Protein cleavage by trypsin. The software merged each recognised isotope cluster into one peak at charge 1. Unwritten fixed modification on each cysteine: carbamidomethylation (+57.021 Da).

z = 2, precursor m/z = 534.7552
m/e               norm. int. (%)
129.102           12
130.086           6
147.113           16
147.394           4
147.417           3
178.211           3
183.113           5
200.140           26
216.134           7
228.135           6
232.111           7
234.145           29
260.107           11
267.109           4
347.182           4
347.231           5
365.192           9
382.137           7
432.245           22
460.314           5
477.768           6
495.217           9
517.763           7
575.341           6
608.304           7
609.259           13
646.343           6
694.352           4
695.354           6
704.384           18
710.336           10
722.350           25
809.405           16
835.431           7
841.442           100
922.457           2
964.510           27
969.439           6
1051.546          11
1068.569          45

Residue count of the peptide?
Its length is 9 residues.

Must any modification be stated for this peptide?
No, nothing to report.

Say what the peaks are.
{"147.113": "y1 +K", "432.245": "y4 +PST", "710.336": "y6 +YD", "809.405": "y7 +V", "969.439": "y8 +C", "260.107": "b2 +VC", "129.102": "y1-H2O", "130.086": "y1-NH3", "232.111": "a2"}

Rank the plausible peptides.
VCVYDPSTK, 0.98